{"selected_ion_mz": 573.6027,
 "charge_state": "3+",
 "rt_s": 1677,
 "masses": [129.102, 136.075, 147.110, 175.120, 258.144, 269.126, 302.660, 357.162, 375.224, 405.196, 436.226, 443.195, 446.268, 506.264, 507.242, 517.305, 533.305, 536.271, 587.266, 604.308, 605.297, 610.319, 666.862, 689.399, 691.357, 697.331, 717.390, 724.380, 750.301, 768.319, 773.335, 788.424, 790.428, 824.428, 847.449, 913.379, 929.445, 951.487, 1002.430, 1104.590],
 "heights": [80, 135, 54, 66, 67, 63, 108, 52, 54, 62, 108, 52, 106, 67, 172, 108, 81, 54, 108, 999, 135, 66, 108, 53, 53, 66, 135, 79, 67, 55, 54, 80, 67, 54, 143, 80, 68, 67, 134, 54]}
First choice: SGYSSQSAYALPASSSR (prob. 0.90)
Modified residues: none | Molecular formula: C72H111N21O28 | Monoisotopic mass: 1717.7907 Da | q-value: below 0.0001 | Precursor neutral mass: 1717.786 Da | Order taken from the database: S1-A8, A13-S16
Labelled peaks: immonium Y 136.08 | y1 175.12 | y6²⁺ 302.66 | y5 507.24 | y6 604.31 | y14-H2O²⁺ 697.33 | y7 717.39 | b8-H2O 750.30 | b8 768.32 | y8 788.42 | b9-H2O 913.38 | y9 951.49 | b10 1002.43

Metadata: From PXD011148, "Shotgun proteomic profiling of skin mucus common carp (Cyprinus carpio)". The sample analysed here came from Cyprinus carpio. Experimental condition: material: skin mucus; treatment: Ichthyophthirius multifiliis exposure by cohabitation; time: 1 day post-exposure; group: exposed 1 day. Proteins were subjected to digestion with trypsin. Analysis was carried out on TripleTOF 5600.